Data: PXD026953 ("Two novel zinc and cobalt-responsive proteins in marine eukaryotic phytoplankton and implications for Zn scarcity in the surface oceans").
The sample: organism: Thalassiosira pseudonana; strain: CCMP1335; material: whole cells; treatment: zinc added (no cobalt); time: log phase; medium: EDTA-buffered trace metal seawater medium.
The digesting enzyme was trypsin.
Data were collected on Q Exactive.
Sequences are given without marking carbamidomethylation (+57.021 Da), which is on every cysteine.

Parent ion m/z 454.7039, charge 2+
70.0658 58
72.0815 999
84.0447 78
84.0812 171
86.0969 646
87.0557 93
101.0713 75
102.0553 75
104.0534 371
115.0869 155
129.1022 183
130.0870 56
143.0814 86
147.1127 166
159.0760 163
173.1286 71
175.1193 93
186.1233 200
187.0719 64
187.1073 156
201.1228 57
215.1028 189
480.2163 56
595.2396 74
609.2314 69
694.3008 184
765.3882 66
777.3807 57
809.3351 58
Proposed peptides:
#1 VDVDAM(+15.99)DK: secure, 99%
PTMs: oxidation on M6 | Formula: C36H61N9O16S | Mass error: -2.7 ppm | Intensity explained: 57% | From protein: Thioredoxin (THAPSDRAFT_41697, B8C830) | Residues: 57-64
Explained peaks:
72.0815 → imm V
104.0534 → imm M
215.1028 → b2
129.1022 → y1-H2O
84.0812 → imm K-NH3
147.1127 → y1
159.0760 → int DA-CO
187.1073 → a2
595.2396 → y5
187.0719 → int DA
809.3351 → y7
480.2163 → y4
130.0870 → y1-NH3